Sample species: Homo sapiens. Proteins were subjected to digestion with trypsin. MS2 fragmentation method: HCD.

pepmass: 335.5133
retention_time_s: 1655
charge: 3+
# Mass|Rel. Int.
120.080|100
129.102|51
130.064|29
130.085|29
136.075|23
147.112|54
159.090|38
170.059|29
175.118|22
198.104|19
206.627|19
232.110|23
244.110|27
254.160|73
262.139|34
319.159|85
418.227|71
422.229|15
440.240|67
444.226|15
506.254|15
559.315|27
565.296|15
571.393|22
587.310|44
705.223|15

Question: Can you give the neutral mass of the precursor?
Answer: (m/z − 1.00728) × 3 = 1003.518 Da.

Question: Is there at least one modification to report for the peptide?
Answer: Modifications to report: none.

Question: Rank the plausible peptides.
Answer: RPWFVGDK (99%)

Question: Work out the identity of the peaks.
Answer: 120.080 (imm(F)), 319.159 (y3), 254.160 (b2), 418.227 (y4), 440.240 (b3), 147.112 (y1), 129.102 (y1-H2O), 587.310 (b4), 159.090 (imm(W)), 262.139 (y2), 130.085 (y1-NH3), 559.315 (a4), 422.229 (b3-H2O), 565.296 (y5)

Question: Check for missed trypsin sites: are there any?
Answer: Zero missed sites.

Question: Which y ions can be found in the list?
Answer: y1, y2, y3, y4 and y5.

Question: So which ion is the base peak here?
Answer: The peak at m/z 120.080 is assigned to imm(F), which represents the immonium ion of phenylalanine.